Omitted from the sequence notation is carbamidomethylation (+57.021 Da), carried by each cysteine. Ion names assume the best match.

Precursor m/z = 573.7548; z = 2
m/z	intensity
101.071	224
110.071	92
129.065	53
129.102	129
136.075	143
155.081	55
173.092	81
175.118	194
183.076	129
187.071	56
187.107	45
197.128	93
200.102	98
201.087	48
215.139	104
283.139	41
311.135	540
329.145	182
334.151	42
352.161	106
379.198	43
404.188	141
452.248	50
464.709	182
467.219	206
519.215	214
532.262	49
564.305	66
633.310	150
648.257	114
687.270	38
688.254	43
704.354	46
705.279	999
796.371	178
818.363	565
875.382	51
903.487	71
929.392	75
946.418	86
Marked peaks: {"175.118": "y1", "404.188": "y3", "519.215": "y4", "648.257": "y5", "705.279": "y6", "818.363": "y7", "946.418": "y8", "201.087": "b2", "329.145": "b3", "687.270": "y6-H2O", "688.254": "y6-NH3", "929.392": "y8-NH3", "464.709": "y8-H2O^2+", "183.076": "b2-H2O", "311.135": "b3-H2O", "173.092": "a2", "187.071": "internal GE", "200.102": "internal AQ", "101.071": "imm. Q"}
Potential peptides: {"EAQLGEDNDR": "confident, 99%"}
Modifications: none; Theoretical neutral mass: 1145.4949 Da; Share of listed intensity explained: 69%; Bonds covered: 7 of 9; Specificity: one end was not made by the enzyme

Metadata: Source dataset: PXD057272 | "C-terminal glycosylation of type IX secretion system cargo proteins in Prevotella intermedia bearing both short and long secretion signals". The sample derives from Prevotella intermedia ATCC 25611 = DSM 20706. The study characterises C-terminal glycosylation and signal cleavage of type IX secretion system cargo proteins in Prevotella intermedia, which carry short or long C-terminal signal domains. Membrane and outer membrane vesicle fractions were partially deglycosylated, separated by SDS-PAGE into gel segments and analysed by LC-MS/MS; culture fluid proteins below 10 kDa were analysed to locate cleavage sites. Experimental condition: strain: ATCC 25611; medium: brain-heart infusion and tryptic soy broth with hemin, vitamin K and cysteine; time: 24 h growth. Peptides were produced with trypsin as the protease. The instrument used was Orbitrap Fusion Lumos.